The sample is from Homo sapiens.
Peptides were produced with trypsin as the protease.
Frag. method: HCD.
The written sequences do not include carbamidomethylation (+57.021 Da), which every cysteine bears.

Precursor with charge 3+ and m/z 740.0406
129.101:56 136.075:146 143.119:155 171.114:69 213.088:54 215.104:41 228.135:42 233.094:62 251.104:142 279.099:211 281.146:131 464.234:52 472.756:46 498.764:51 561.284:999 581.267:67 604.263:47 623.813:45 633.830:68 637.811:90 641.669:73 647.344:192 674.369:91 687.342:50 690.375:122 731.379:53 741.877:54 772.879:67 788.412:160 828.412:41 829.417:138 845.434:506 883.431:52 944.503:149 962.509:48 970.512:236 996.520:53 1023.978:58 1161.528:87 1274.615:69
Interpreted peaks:
464.23: y4
561.28: y5
281.15: y5++
674.37: y6
788.41: y7
845.43: y8
944.50: y9
472.76: y9++
970.51: y17++
647.34: y17+++
279.10: b2
604.26: b5
1161.53: b9
581.27: b9++
1274.62: b10
637.81: b10++
687.34: b11++
772.88: b13++
829.42: b14++
828.41: y8-NH3
251.10: a2
213.09: int(DP)
228.14: int(LN)
136.08: Imm-Y
Interpretation: YDPDLNKWEIVGNLPSAMR
How sure: 99%
Monoisotopic mass: 2217.0888 Da
Error: +5.0 ppm
Intensity explained: 78%
Backbone bonds with an ion: 9 of 18
From protein: Kelch-like protein 23 (KLHL23, Q8NBE8)
Position in protein: 530-548
Organism: Homo sapiens